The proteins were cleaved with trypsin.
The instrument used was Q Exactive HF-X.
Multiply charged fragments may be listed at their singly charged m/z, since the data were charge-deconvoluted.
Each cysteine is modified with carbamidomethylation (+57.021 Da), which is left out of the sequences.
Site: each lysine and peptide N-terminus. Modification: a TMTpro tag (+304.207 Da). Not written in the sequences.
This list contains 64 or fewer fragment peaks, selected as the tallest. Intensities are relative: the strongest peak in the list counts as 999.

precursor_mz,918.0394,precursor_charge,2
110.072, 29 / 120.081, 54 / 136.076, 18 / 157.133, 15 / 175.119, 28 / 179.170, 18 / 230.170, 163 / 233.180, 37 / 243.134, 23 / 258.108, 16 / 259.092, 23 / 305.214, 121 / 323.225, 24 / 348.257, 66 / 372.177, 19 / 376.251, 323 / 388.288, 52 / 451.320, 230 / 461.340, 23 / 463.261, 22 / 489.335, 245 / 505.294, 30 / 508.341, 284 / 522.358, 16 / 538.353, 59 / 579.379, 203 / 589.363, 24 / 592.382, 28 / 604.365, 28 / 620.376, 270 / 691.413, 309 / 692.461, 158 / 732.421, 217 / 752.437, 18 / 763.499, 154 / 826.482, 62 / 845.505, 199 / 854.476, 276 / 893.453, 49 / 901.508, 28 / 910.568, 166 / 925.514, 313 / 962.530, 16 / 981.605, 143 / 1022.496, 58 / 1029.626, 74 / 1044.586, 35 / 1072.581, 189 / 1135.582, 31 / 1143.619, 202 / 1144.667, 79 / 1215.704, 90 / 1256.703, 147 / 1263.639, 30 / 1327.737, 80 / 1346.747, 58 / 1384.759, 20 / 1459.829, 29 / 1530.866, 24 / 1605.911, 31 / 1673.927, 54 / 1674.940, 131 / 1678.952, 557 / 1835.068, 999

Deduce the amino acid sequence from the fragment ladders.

A neutral mass of 1834.064 Da follows from the precursor at m/z 918.0394 with charge 2+.

y ladder, read from the C-terminal end, beginning with water plus a proton (19.018):
y1 451.320: +432.302 = K(+304.21)
y2 508.341: +57.021 = G
y3 579.379: +71.038 = A
y4 692.461: +113.082 = L/I
y5 763.499: +71.038 = A
y6 910.568: +147.069 = F
y7 981.605: +71.037 = A
y8 1144.667: +163.062 = Y
y9 1215.704: +71.037 = A
y10 1346.747: +131.043 = M
y11 1459.829: +113.082 = L/I
Whole peptide (MH+) minus the last y ion: 375.24 = A with the terminal +304.21

Reading the b ions from the N-terminus, with a proton (1.007) as the start:
b1 376.251: +375.244 = A with the terminal +304.21
b2 489.335: +113.084 = L/I
b3 620.376: +131.041 = M
b4 691.413: +71.037 = A
b5 854.476: +163.063 = Y
b6 925.514: +71.038 = A
b7 1072.581: +147.067 = F
b8 1143.619: +71.038 = A
b9 1256.703: +113.084 = L/I
b10 1327.737: +71.034 = A
b11 1384.759: +57.022 = G
Gap between the last b ion and the whole peptide (MH+, less water): 432.30 = K(+304.21)

Matched to ALMAYAFALAGK, 1834.067 Da calc. The mass differences alone cannot distinguish L from I.

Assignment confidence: 0.99
Assigned peaks:
mz,ion
1835.068,prec
376.251,b1
925.514,b6
691.413,b4
508.341,y2
854.476,b5
620.376,b3
489.335,b2
451.320,y1
579.379,y3
1143.619,b8
1072.581,b7
910.568,y6
692.461,y4
763.499,y5
1256.703,b9
981.605,y7
305.214,whole tag
1215.704,y9
1327.737,b10
1144.667,y8
348.257,a1
826.482,a5
1346.747,y10
120.081,imm. F
1044.586,a7
1459.829,y11
592.382,a3
461.340,a2
1384.759,b11
136.076,imm. Y